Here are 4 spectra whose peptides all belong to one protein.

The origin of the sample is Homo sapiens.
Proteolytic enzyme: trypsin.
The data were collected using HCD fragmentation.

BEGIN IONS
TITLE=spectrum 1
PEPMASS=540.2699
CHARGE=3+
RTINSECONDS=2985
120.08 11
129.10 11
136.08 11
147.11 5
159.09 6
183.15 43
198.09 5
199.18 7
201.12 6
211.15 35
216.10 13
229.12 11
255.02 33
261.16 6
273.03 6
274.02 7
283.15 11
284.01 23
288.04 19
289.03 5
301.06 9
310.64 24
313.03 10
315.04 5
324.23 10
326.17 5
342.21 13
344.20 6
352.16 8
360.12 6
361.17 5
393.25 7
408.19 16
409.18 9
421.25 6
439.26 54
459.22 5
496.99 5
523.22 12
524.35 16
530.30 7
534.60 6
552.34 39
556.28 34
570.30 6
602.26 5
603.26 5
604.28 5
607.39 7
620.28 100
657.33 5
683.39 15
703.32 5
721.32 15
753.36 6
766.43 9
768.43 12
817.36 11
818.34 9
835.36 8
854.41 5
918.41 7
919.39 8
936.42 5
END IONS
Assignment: PLIDLMTNTPDM[+15.9949]NK - 99%
Peak assignments: 129.10 [y1-H2O] | 147.11 [y1] | 183.15 [a2] | 198.09 [internal TN-H2O] | 201.12 [internal ID-CO] | 211.15 [b2] | 216.10 [internal TN] | 229.12 [internal ID] | 261.16 [y2] | 310.64 [y5++] | 324.23 [b3] | 342.21 [internal LID] | 344.20 [y3-CH4SO] | 352.16 [y6-H2O++] | 360.12 [internal PDM[+15.9949]] | 361.17 [y6++] | 408.19 [y3] | 409.18 [y7-H2O++] | 421.25 [b4-H2O] | 439.26 [b4] | 459.22 [y4-CH4SO] | 523.22 [y4] | 524.35 [a5] | 534.60 [prec-NH3+++] | 552.34 [b5] | 556.28 [y5-CH4SO] | 602.26 [y5-H2O] | 620.28 [y5] | 657.33 [y6-CH4SO] | 683.39 [b6] | 703.32 [y6-H2O] | 721.32 [y6] | 766.43 [b7-H2O] | 817.36 [y7-H2O] | 818.34 [y7-NH3] | 835.36 [y7] | 918.41 [y8-H2O] | 919.39 [y8-NH3] | 936.42 [y8]

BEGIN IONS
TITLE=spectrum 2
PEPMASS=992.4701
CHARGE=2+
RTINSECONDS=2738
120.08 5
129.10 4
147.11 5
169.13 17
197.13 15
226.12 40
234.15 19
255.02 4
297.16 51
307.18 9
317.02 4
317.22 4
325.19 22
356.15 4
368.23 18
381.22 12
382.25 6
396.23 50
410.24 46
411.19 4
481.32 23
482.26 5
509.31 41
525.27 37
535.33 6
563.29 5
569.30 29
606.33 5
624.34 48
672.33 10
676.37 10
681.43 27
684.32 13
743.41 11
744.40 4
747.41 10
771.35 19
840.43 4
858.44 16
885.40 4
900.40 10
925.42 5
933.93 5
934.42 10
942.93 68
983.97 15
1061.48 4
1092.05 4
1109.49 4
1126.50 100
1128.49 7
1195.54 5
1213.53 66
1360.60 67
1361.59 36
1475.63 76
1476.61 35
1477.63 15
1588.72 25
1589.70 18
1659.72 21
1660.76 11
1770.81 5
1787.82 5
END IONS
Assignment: VPQALN[+0.9840]FSPEESDSTFSK - 99%
Peak assignments: 120.08 [immonium F] | 129.10 [y1-H2O] | 147.11 [y1] | 169.13 [a2] | 197.13 [b2] | 226.12 [internal PQ] | 234.15 [y2] | 297.16 [internal PQA] | 307.18 [b3-H2O] | 325.19 [b3] | 356.15 [internal PEE] | 368.23 [a4] | 381.22 [y3] | 396.23 [b4] | 410.24 [internal PQAL] | 481.32 [a5] | 482.26 [y4] | 509.31 [b5] | 525.27 [internal PQALN[+0.9840]] | 569.30 [y5] | 606.33 [b6-H2O] | 624.34 [b6] | 684.32 [y6] | 771.35 [y7] | 840.43 [b8-H2O] | 858.44 [b8] | 885.40 [y16-H2O++] | 900.40 [y8] | 933.93 [y17-H2O++] | 934.42 [y17-NH3++] | 942.93 [y17++] | 983.97 [prec-NH3++] | 1126.50 [y10] | 1195.54 [y11-H2O] | 1213.53 [y11] | 1360.60 [y12] | 1475.63 [y13] | 1588.72 [y14] | 1770.81 [y16-NH3] | 1787.82 [y16]

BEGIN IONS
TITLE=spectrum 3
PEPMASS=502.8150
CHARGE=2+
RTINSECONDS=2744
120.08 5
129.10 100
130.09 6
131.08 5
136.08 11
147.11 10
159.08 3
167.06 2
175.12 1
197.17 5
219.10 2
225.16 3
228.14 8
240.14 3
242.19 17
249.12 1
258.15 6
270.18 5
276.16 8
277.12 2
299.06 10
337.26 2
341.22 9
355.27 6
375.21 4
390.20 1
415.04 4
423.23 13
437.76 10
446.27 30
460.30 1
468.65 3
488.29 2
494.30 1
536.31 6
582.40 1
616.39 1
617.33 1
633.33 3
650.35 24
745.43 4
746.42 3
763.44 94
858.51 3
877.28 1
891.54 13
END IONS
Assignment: LKINLFEK - 99%
Peak assignments: 120.08 [immonium F] | 129.10 [y1-H2O] | 130.09 [y1-NH3] | 147.11 [y1] | 225.16 [b2-NH3] | 228.14 [internal IN] | 242.19 [b2] | 249.12 [internal FE-CO] | 258.15 [y2-H2O] | 276.16 [y2] | 277.12 [internal FE] | 337.26 [b3-H2O] | 341.22 [internal INL] | 355.27 [b3] | 375.21 [internal NLF] | 390.20 [internal LFE] | 423.23 [y3] | 437.76 [y7-NH3++] | 446.27 [y7++] | 488.29 [internal INLF] | 494.30 [prec-NH3++] | 536.31 [y4] | 582.40 [b5] | 633.33 [y5-NH3] | 650.35 [y5] | 745.43 [y6-H2O] | 763.44 [y6] | 858.51 [b7] | 891.54 [y7]

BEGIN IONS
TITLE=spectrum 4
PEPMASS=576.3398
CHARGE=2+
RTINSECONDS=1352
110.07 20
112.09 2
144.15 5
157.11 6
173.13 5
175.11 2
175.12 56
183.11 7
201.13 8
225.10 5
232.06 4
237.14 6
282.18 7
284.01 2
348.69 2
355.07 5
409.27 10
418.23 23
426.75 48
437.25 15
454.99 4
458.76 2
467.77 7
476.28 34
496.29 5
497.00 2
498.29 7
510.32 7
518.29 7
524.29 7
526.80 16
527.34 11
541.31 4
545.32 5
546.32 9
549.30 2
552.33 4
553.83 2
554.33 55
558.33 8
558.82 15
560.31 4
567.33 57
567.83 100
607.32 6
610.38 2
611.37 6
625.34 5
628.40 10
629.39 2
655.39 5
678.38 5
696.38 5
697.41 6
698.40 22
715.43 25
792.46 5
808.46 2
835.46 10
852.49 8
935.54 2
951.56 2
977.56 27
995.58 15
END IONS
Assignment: VTVHSTPVRR - 99%
Peak assignments: 110.07 [immonium H] | 112.09 [immonium R-NH3] | 157.11 [y1-H2O] | 173.13 [a2] | 175.12 [y1] | 183.11 [b2-H2O] | 201.13 [b2] | 225.10 [internal HS] | 237.14 [internal VH] | 282.18 [b3-H2O] | 418.23 [y7-NH3++] | 426.75 [y7++] | 437.25 [b4] | 467.77 [y8-NH3++] | 476.28 [y8++] | 496.29 [a5] | 510.32 [y4-NH3] | 518.29 [y9-NH3++] | 524.29 [b5] | 526.80 [y9++] | 527.34 [y4] | 567.33 [prec-H2O++] | 567.83 [prec-NH3++] | 607.32 [b6-H2O] | 610.38 [y5-H2O] | 611.37 [y5-NH3] | 625.34 [b6] | 628.40 [y5] | 697.41 [y6-H2O] | 698.40 [y6-NH3] | 715.43 [y6] | 835.46 [y7-NH3] | 852.49 [y7] | 951.56 [y8] | 977.56 [b9]

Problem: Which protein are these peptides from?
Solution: G2 and S phase-expressed protein 1 (GTSE1, Q9NYZ3).

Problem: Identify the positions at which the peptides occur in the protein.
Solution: LKINLFEK (143-150), VTVHSTPVRR (503-512), VPQALNFSPEESDSTFSK (604-621), PLIDLMTNTPDMNK (688-701).

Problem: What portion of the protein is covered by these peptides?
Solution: 50/739 residues (7%).